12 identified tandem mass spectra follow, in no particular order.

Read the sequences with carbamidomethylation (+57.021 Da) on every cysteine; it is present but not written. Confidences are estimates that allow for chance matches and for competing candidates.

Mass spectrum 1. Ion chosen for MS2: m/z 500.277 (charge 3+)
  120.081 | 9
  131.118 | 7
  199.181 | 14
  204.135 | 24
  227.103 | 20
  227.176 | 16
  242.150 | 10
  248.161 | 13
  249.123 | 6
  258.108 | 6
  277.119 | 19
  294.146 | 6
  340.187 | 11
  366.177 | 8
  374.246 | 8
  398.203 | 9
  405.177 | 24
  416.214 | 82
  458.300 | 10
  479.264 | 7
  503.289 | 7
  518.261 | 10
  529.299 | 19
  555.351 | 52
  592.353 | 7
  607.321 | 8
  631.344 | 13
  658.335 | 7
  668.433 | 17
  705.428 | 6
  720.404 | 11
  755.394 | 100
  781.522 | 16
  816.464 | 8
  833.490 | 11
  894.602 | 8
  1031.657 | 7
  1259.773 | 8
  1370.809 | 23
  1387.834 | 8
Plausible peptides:
1. LLFEQIPEIPDGK, firm
Order not fixed by the main ion series: P7-E8, P10-D11, G12-K13
Marked peaks:
  120.081 | 9 [immonium F]
  131.118 | 7 [?]
  199.181 | 14 [a2]
  204.135 | 24 [y2]
  227.103 | 20 [internal PE]
  227.176 | 16 [b2]
  242.150 | 10 [internal QI]
  248.161 | 13 [?]
  249.123 | 6 [internal FE-CO]
  258.108 | 6 [internal EQ]
  277.119 | 19 [internal FE]
  294.146 | 6 [?]
  340.187 | 11 [internal IPE]
  366.177 | 8 [?]
  374.246 | 8 [b3]
  398.203 | 9 [y4-H2O]
  405.177 | 24 [internal FEQ]
  416.214 | 82 [y4]
  458.300 | 10 [?]
  479.264 | 7 [?]
  503.289 | 7 [b4]
  518.261 | 10 [internal LFEQ]
  529.299 | 19 [y5]
  555.351 | 52 [?]
  592.353 | 7 [?]
  607.321 | 8 [?]
  631.344 | 13 [b5]
  658.335 | 7 [?]
  668.433 | 17 [?]
  705.428 | 6 [?]
  720.404 | 11 [?]
  755.394 | 100 [y7]
  781.522 | 16 [?]
  816.464 | 8 [?]
  833.490 | 11 [?]
  894.602 | 8 [?]
  1031.657 | 7 [?]
  1259.773 | 8 [?]
  1370.809 | 23 [?]
  1387.834 | 8 [?]

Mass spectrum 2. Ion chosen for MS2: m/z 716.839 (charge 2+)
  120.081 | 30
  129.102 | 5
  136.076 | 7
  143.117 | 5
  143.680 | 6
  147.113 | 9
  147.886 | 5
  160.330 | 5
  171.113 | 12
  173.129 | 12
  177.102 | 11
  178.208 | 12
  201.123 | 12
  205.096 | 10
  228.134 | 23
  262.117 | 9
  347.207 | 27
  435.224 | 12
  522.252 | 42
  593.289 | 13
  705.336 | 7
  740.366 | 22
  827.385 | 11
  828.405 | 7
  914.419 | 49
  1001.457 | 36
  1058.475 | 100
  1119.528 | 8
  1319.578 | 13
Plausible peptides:
1. LGGFGSSSFASSSNK, firm
Order not fixed by the main ion series: S12-N14
Marked peaks:
  120.081 | 30 [immonium F]
  129.102 | 5 [y1-H2O]
  136.076 | 7 [?]
  143.117 | 5 [a2]
  143.680 | 6 [?]
  147.113 | 9 [y1]
  147.886 | 5 [?]
  160.330 | 5 [?]
  171.113 | 12 [b2]
  173.129 | 12 [?]
  177.102 | 11 [internal GF-CO]
  178.208 | 12 [?]
  201.123 | 12 [?]
  205.096 | 10 [internal GF]
  228.134 | 23 [b3]
  262.117 | 9 [internal GGF]
  347.207 | 27 [?]
  435.224 | 12 [y4]
  522.252 | 42 [y5]
  593.289 | 13 [y6]
  705.336 | 7 [?]
  740.366 | 22 [y7]
  827.385 | 11 [y8]
  828.405 | 7 [?]
  914.419 | 49 [y9]
  1001.457 | 36 [y10]
  1058.475 | 100 [y11]
  1119.528 | 8 [?]
  1319.578 | 13 [y14]

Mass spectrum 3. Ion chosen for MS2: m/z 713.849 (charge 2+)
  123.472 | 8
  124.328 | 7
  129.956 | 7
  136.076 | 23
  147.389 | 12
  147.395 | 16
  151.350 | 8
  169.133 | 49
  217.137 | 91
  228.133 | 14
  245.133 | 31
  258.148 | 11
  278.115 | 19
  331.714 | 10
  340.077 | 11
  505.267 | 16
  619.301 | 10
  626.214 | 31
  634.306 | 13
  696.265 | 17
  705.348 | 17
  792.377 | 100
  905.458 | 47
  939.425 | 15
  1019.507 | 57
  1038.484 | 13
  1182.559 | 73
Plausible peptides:
1. IMYNLSAEGTAEK, firm
Order not fixed by the main ion series: I1-M2, G9-K13
Marked peaks:
  123.472 | 8 [?]
  124.328 | 7 [?]
  129.956 | 7 [?]
  136.076 | 23 [immonium Y]
  147.389 | 12 [?]
  147.395 | 16 [?]
  151.350 | 8 [?]
  169.133 | 49 [?]
  217.137 | 91 [a2]
  228.133 | 14 [internal NL]
  245.133 | 31 [b2]
  258.148 | 11 [y2-H2O]
  278.115 | 19 [internal YN]
  331.714 | 10 [?]
  340.077 | 11 [?]
  505.267 | 16 [y5]
  619.301 | 10 [?]
  626.214 | 31 [?]
  634.306 | 13 [y6]
  696.265 | 17 [?]
  705.348 | 17 [y7]
  792.377 | 100 [y8]
  905.458 | 47 [y9]
  939.425 | 15 [?]
  1019.507 | 57 [y10]
  1038.484 | 13 [?]
  1182.559 | 73 [y11]

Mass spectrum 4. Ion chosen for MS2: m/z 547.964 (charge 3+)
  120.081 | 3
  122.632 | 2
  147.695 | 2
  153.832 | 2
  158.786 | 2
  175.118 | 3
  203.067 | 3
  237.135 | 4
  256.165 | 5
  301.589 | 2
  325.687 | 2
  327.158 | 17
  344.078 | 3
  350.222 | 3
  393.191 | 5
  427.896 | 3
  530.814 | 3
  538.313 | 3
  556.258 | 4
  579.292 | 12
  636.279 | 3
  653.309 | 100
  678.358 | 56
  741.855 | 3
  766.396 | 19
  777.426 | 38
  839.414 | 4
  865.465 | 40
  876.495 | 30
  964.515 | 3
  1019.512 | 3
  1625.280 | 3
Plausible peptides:
1. VHLDNVVVIPYSMR, firm
Order not fixed by the main ion series: V1-H2, D4-N5, S12-M13
Marked peaks:
  120.081 | 3 [?]
  122.632 | 2 [?]
  147.695 | 2 [?]
  153.832 | 2 [?]
  158.786 | 2 [?]
  175.118 | 3 [y1]
  203.067 | 3 [?]
  237.135 | 4 [b2]
  256.165 | 5 [?]
  301.589 | 2 [?]
  325.687 | 2 [?]
  327.158 | 17 [y5^2]
  344.078 | 3 [?]
  350.222 | 3 [b3]
  393.191 | 5 [y3]
  427.896 | 3 [?]
  530.814 | 3 [?]
  538.313 | 3 [?]
  556.258 | 4 [y4]
  579.292 | 12 [b5]
  636.279 | 3 [y5-NH3]
  653.309 | 100 [y5]
  678.358 | 56 [b6]
  741.855 | 3 [?]
  766.396 | 19 [y6]
  777.426 | 38 [b7]
  839.414 | 4 [?]
  865.465 | 40 [y7]
  876.495 | 30 [b8]
  964.515 | 3 [y8]
  1019.512 | 3 [?]
  1625.280 | 3 [?]

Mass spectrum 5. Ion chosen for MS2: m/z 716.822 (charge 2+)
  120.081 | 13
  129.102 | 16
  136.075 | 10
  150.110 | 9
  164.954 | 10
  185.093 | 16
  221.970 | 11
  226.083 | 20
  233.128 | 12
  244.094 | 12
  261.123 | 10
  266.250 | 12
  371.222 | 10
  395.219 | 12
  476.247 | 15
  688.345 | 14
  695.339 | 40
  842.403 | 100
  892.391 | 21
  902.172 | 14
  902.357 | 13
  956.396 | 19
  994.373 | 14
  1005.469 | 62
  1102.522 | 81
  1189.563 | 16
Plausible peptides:
1. ENSPYFSDQAFK, good
Order not fixed by the main ion series: E1-N2, S7-K12
Marked peaks:
  120.081 | 13 [immonium F]
  129.102 | 16 [y1-H2O]
  136.075 | 10 [immonium Y]
  150.110 | 9 [?]
  164.954 | 10 [?]
  185.093 | 16 [internal SP]
  221.970 | 11 [?]
  226.083 | 20 [b2-H2O]
  233.128 | 12 [internal PY-CO]
  244.094 | 12 [b2]
  261.123 | 10 [internal PY]
  266.250 | 12 [?]
  371.222 | 10 [?]
  395.219 | 12 [?]
  476.247 | 15 [y4-NH3]
  688.345 | 14 [?]
  695.339 | 40 [y6]
  842.403 | 100 [y7]
  892.391 | 21 [?]
  902.172 | 14 [?]
  902.357 | 13 [?]
  956.396 | 19 [?]
  994.373 | 14 [?]
  1005.469 | 62 [y8]
  1102.522 | 81 [y9]
  1189.563 | 16 [y10]

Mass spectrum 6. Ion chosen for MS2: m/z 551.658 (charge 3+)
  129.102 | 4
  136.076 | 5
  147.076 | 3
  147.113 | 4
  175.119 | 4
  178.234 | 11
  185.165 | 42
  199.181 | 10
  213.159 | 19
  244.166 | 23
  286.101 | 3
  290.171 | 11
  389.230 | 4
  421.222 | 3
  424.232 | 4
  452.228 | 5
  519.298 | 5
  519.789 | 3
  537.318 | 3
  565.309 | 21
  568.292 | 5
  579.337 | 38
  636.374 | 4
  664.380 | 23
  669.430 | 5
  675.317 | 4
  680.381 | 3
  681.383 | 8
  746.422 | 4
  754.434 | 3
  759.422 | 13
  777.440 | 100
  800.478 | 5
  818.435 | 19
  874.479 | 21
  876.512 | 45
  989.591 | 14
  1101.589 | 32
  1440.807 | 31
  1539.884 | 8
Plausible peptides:
1. IVVTNHLVPTPHGIR, firm
Order not fixed by the main ion series: V3-H6, P11-I14
Marked peaks:
  129.102 | 4 [?]
  136.076 | 5 [?]
  147.076 | 3 [?]
  147.113 | 4 [?]
  175.119 | 4 [y1]
  178.234 | 11 [?]
  185.165 | 42 [a2]
  199.181 | 10 [?]
  213.159 | 19 [b2]
  244.166 | 23 [?]
  286.101 | 3 [?]
  290.171 | 11 [y5^2]
  389.230 | 4 [b7^2]
  421.222 | 3 [?]
  424.232 | 4 [?]
  452.228 | 5 [internal VTNH]
  519.298 | 5 [?]
  519.789 | 3 [?]
  537.318 | 3 [?]
  565.309 | 21 [?]
  568.292 | 5 [?]
  579.337 | 38 [y5]
  636.374 | 4 [?]
  664.380 | 23 [b6]
  669.430 | 5 [?]
  675.317 | 4 [?]
  680.381 | 3 [y6]
  681.383 | 8 [?]
  746.422 | 4 [?]
  754.434 | 3 [?]
  759.422 | 13 [y7-H2O]
  777.440 | 100 [y7]
  800.478 | 5 [?]
  818.435 | 19 [?]
  874.479 | 21 [?]
  876.512 | 45 [y8]
  989.591 | 14 [y9]
  1101.589 | 32 [?]
  1440.807 | 31 [y13]
  1539.884 | 8 [y14]

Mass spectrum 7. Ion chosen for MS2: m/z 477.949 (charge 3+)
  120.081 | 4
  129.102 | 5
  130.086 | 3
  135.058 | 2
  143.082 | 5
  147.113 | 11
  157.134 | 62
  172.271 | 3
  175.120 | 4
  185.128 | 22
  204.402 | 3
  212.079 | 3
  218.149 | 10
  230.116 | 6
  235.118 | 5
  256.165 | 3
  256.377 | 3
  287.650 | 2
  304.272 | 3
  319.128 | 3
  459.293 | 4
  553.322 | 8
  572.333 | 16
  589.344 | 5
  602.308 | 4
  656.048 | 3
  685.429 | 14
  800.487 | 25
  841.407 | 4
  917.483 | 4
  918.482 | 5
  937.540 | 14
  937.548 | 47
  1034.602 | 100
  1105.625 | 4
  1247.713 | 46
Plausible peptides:
1. ALAAAPHDLLGALAK, firm
Order not fixed by the main ion series: A1-L2, D8-L10, G11-L13
Marked peaks:
  120.081 | 4 [?]
  129.102 | 5 [y1-H2O]
  130.086 | 3 [y1-NH3]
  135.058 | 2 [?]
  143.082 | 5 [internal AA]
  147.113 | 11 [y1]
  157.134 | 62 [a2]
  172.271 | 3 [?]
  175.120 | 4 [?]
  185.128 | 22 [b2]
  204.402 | 3 [?]
  212.079 | 3 [?]
  218.149 | 10 [y2]
  230.116 | 6 [?]
  235.118 | 5 [internal PH]
  256.165 | 3 [b3]
  256.377 | 3 [?]
  287.650 | 2 [?]
  304.272 | 3 [?]
  319.128 | 3 [?]
  459.293 | 4 [y5]
  553.322 | 8 [y11^2]
  572.333 | 16 [?]
  589.344 | 5 [?]
  602.308 | 4 [?]
  656.048 | 3 [?]
  685.429 | 14 [?]
  800.487 | 25 [y8]
  841.407 | 4 [?]
  917.483 | 4 [?]
  918.482 | 5 [?]
  937.540 | 14 [?]
  937.548 | 47 [y9]
  1034.602 | 100 [y10]
  1105.625 | 4 [?]
  1247.713 | 46 [y13]

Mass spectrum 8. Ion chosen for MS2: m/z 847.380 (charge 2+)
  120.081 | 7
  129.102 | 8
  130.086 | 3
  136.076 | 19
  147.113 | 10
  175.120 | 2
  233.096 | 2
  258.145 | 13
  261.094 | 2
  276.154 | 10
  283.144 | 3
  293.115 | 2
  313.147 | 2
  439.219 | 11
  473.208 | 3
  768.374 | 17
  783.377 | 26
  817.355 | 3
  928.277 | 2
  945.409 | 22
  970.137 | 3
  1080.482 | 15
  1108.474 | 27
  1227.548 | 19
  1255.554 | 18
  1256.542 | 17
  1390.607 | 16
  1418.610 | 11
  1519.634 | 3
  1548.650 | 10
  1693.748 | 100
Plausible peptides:
1. MEAAREEQYFYEK, firm
Order not fixed by the main ion series: M1-E2, A3-E7
Marked peaks:
  120.081 | 7 [immonium F]
  129.102 | 8 [y1-H2O]
  130.086 | 3 [y1-NH3]
  136.076 | 19 [immonium Y]
  147.113 | 10 [y1]
  175.120 | 2 [?]
  233.096 | 2 [a2]
  258.145 | 13 [y2-H2O]
  261.094 | 2 [b2]
  276.154 | 10 [y2]
  283.144 | 3 [?]
  293.115 | 2 [internal YE]
  313.147 | 2 [?]
  439.219 | 11 [y3]
  473.208 | 3 [b8^2]
  768.374 | 17 [?]
  783.377 | 26 [?]
  817.355 | 3 [b7]
  928.277 | 2 [?]
  945.409 | 22 [b8]
  970.137 | 3 [?]
  1080.482 | 15 [a9]
  1108.474 | 27 [b9]
  1227.548 | 19 [a10]
  1255.554 | 18 [b10]
  1256.542 | 17 [?]
  1390.607 | 16 [a11]
  1418.610 | 11 [b11]
  1519.634 | 3 [?]
  1548.650 | 10 [?]
  1693.748 | 100 [parent]

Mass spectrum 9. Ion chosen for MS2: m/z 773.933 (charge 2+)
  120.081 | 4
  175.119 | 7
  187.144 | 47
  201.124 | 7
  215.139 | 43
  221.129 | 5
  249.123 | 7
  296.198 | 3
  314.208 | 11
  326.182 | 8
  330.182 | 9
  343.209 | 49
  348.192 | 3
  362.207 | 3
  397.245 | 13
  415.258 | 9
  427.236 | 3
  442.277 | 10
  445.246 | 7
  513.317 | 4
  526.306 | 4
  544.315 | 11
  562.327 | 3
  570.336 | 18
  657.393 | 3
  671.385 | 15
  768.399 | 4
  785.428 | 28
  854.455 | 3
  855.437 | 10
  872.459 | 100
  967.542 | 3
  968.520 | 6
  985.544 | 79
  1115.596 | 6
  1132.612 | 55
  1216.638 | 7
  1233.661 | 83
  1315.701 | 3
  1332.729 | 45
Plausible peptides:
1. TIVTFLSNTGAVPAR, firm
Order not fixed by the main ion series: T1-I2, P13-A14
Marked peaks:
  120.081 | 4 [immonium F]
  175.119 | 7 [y1]
  187.144 | 47 [a2]
  201.124 | 7 [internal VT]
  215.139 | 43 [b2]
  221.129 | 5 [internal TF-CO]
  249.123 | 7 [internal TF]
  296.198 | 3 [b3-H2O]
  314.208 | 11 [b3]
  326.182 | 8 [y3-NH3]
  330.182 | 9 [internal VTF-H2O]
  343.209 | 49 [y3]
  348.192 | 3 [internal VTF]
  362.207 | 3 [internal TFL]
  397.245 | 13 [b4-H2O]
  415.258 | 9 [b4]
  427.236 | 3 [?]
  442.277 | 10 [y4]
  445.246 | 7 [?]
  513.317 | 4 [y5]
  526.306 | 4 [?]
  544.315 | 11 [b5-H2O]
  562.327 | 3 [b5]
  570.336 | 18 [y6]
  657.393 | 3 [b6-H2O]
  671.385 | 15 [y7]
  768.399 | 4 [y8-NH3]
  785.428 | 28 [y8]
  854.455 | 3 [y9-H2O]
  855.437 | 10 [y9-NH3]
  872.459 | 100 [y9]
  967.542 | 3 [y10-H2O]
  968.520 | 6 [y10-NH3]
  985.544 | 79 [y10]
  1115.596 | 6 [y11-NH3]
  1132.612 | 55 [y11]
  1216.638 | 7 [y12-NH3]
  1233.661 | 83 [y12]
  1315.701 | 3 [y13-NH3]
  1332.729 | 45 [y13]

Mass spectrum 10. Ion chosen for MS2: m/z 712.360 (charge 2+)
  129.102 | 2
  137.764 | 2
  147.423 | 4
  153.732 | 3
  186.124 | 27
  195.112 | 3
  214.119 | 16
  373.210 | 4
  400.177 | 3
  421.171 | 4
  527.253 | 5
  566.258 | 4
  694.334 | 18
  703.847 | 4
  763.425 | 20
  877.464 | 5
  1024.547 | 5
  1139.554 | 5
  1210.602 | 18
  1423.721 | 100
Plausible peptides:
1. NVADFNPHRPEK, firm
Order not fixed by the main ion series: N1-V2, P7-R9, P10-K12
Marked peaks:
  129.102 | 2 [y1-H2O]
  137.764 | 2 [?]
  147.423 | 4 [?]
  153.732 | 3 [?]
  186.124 | 27 [a2]
  195.112 | 3 [?]
  214.119 | 16 [b2]
  373.210 | 4 [y3]
  400.177 | 3 [b4]
  421.171 | 4 [?]
  527.253 | 5 [?]
  566.258 | 4 [?]
  694.334 | 18 [?]
  703.847 | 4 [parent-NH3^2]
  763.425 | 20 [y6]
  877.464 | 5 [y7]
  1024.547 | 5 [y8]
  1139.554 | 5 [y9]
  1210.602 | 18 [y10]
  1423.721 | 100 [?]

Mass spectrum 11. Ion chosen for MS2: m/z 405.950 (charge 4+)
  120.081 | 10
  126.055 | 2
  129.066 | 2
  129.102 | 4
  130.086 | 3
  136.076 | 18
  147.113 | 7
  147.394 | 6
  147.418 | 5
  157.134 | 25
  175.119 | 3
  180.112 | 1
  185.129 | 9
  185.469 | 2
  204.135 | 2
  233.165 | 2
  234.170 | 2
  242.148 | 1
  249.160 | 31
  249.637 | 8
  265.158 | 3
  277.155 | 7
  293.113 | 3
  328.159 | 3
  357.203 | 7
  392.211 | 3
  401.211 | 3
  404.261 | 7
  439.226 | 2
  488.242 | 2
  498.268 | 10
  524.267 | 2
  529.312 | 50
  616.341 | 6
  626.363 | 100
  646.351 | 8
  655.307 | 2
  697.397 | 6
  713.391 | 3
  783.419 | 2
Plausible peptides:
1. ALGAM[Oxidation]NTYHDEVRK, good
Order not fixed by the main ion series: A1-L2, A4-N6, T7-Y8, D10-R13
Marked peaks:
  120.081 | 10 [?]
  126.055 | 2 [?]
  129.066 | 2 [?]
  129.102 | 4 [y1-H2O]
  130.086 | 3 [y1-NH3]
  136.076 | 18 [immonium Y]
  147.113 | 7 [y1]
  147.394 | 6 [?]
  147.418 | 5 [?]
  157.134 | 25 [a2]
  175.119 | 3 [?]
  180.112 | 1 [?]
  185.129 | 9 [b2]
  185.469 | 2 [?]
  204.135 | 2 [?]
  233.165 | 2 [?]
  234.170 | 2 [?]
  242.148 | 1 [b3]
  249.160 | 31 [?]
  249.637 | 8 [?]
  265.158 | 3 [?]
  277.155 | 7 [?]
  293.113 | 3 [?]
  328.159 | 3 [?]
  357.203 | 7 [?]
  392.211 | 3 [y6^2]
  401.211 | 3 [?]
  404.261 | 7 [?]
  439.226 | 2 [?]
  488.242 | 2 [?]
  498.268 | 10 [?]
  524.267 | 2 [y8^2]
  529.312 | 50 [?]
  616.341 | 6 [?]
  626.363 | 100 [?]
  646.351 | 8 [y5]
  655.307 | 2 [?]
  697.397 | 6 [?]
  713.391 | 3 [?]
  783.419 | 2 [y6]

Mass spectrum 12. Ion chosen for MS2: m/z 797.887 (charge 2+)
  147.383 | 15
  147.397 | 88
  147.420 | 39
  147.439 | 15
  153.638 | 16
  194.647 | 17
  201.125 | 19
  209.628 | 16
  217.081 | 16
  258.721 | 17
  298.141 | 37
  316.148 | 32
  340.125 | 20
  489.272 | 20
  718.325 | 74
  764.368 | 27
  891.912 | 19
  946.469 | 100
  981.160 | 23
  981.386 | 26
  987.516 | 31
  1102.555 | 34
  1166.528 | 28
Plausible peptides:
1. VTDLDTSVM[Oxidation]QDQVK, good
Order not fixed by the main ion series: V1-T2, D5-V8, M9-Q10, D11-K14
Marked peaks:
  147.383 | 15 [?]
  147.397 | 88 [?]
  147.420 | 39 [?]
  147.439 | 15 [?]
  153.638 | 16 [?]
  194.647 | 17 [?]
  201.125 | 19 [b2]
  209.628 | 16 [?]
  217.081 | 16 [?]
  258.721 | 17 [?]
  298.141 | 37 [b3-H2O]
  316.148 | 32 [b3]
  340.125 | 20 [?]
  489.272 | 20 [y4]
  718.325 | 74 [?]
  764.368 | 27 [y6]
  891.912 | 19 [?]
  946.469 | 100 [?]
  981.160 | 23 [?]
  981.386 | 26 [?]
  987.516 | 31 [y9-CH4SO]
  1102.555 | 34 [?]
  1166.528 | 28 [y10]

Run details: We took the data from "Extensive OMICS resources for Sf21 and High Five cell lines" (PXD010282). The study covers Spodoptera frugiperda and Trichoplusia ni. Proteolysis: trypsin. Peaks come from MaxQuant's processed lists, in which most multiply charged fragments are given as 1+.